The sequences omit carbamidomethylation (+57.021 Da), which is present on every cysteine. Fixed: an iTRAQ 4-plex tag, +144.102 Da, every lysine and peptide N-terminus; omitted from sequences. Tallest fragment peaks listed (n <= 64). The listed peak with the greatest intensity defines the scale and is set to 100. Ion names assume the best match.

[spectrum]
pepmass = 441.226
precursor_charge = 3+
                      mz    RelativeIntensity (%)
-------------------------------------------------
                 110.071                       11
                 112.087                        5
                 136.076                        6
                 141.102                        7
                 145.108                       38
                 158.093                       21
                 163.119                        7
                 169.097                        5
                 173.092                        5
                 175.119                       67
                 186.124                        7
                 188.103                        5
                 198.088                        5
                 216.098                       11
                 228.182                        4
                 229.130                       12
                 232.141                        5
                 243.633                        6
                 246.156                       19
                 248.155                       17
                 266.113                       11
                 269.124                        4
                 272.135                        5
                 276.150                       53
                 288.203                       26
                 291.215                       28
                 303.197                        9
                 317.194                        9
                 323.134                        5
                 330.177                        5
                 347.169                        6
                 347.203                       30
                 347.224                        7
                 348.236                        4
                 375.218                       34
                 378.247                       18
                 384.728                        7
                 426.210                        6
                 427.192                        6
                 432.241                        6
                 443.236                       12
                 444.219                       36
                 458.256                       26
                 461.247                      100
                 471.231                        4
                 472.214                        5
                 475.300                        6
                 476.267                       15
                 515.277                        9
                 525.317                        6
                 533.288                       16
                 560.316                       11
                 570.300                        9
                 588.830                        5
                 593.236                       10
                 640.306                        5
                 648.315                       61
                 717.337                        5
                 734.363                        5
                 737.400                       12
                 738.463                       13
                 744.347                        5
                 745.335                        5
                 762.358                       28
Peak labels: 112.087 imm R-17, 145.108 tag ion, 158.093 y1-17, 173.092 int. TA, 175.119 y1, 188.103 int. NT-28, 198.088 int. NT-18, 216.098 int. NT, 229.130 y2-17, 246.156 y2, 248.155 a1, 276.150 b1, 330.177 y3-17, 347.203 y3, 347.224 a2, 375.218 b2, 443.236 y4-18, 444.219 y4-17, 458.256 b3-18, 461.247 y4, 476.267 b3, 515.277 b4-18, 533.288 b4, 560.316 y5, 648.315 b5, 734.363 a6, 744.347 b6-18, 745.335 b6-17, 762.358 b6
Possible sequences:
1) MVTGDNVNTAR (prob. 99%)
Mods: only the fixed ones | Monoisotopic mass: 1320.6578 Da | Intensity explained: 70% | Bonds covered: 10 of 10 | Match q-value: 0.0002 | Taxon: Mus musculus | Precursor neutral mass: 1320.656 Da

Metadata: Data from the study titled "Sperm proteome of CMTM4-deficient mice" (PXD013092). The sample was taken from Mus musculus. The sample: material: sperm; itraq mix: Cmtm4 knockout and wild type. Digest: trypsin. Analysis was carried out on Q Exactive.